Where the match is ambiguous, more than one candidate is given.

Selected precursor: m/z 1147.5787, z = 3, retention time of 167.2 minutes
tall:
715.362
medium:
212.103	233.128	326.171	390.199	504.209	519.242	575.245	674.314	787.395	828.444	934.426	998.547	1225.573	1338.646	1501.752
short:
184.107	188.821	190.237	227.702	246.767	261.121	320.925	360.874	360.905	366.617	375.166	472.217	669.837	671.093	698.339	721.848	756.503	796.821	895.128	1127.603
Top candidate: FKTATM[+15.9949]ELESALIVEPYPNYEAVIPVENEK
Confidence: fairly high
Mods: oxidation on M6
Chemical formula: C156H242N34O51S
Share of listed intensity explained: 77%
Backbone bonds with an ion: 9 of 29
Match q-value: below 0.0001
Protein: Beta sliding clamp (dnaN, Q8KGG7)
Peak assignments:
internal-PN-CO 184.107
internal-PN 212.103
internal-PY-CO 233.128
internal-PY 261.121
internal-VEP 326.171
internal-YPN 375.166
y3 390.199
internal-PYPN 472.217
internal-PNYE 504.209
y4 519.242
internal-PNYEA 575.245
b12 2+ 669.837
internal-PNYEAV 674.314
y6-NH3 698.339
y6 715.362
y7 828.444
y9 998.547
y10 1127.603
b11 1225.573
b12 1338.646
y13 1501.752

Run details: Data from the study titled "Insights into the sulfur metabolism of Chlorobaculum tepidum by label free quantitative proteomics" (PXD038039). This sample is of Chlorobaculum tepidum TLS origin. Sample conditions: material: whole cell lysate; time: 40 hours post incubation. Peptides were produced with trypsin as the protease. Fragmentation by HCD.